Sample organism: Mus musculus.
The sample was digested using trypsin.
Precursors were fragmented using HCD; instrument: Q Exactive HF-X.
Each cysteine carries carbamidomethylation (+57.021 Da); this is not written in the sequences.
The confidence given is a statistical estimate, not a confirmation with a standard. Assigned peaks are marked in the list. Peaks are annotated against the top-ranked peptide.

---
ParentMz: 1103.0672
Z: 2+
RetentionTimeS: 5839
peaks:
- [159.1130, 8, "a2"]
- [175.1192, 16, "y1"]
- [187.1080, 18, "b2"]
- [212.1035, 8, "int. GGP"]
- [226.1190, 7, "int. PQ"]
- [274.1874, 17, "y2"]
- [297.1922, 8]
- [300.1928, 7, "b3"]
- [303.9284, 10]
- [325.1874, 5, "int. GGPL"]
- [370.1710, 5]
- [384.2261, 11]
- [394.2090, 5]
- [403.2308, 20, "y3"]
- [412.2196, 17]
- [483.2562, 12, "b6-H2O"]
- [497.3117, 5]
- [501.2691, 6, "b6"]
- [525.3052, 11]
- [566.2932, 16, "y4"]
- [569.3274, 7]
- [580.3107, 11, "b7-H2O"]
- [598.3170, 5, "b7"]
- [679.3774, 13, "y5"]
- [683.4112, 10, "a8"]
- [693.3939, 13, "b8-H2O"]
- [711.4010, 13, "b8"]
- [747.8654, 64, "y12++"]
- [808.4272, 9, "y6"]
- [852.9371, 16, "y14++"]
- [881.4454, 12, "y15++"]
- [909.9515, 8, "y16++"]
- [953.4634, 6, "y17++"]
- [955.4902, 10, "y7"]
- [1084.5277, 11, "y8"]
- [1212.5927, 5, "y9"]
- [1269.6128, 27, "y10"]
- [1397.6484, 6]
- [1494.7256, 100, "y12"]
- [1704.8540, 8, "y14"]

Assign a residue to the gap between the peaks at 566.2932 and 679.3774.
Difference 113.0842, in line with leucine or isoleucine (L/I) (residue mass 113.0841).

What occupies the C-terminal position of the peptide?
Residue: arginine (R).

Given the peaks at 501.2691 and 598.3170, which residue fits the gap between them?
The spacing comes out at 97.0479. That corresponds to proline (P), residue mass 97.0528.

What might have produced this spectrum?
{"SVLSGGPLPQGQEFELYEVR": "99%"}

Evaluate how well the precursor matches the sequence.
The computed m/z is 1103.0630; the error is therefore +3.9 ppm.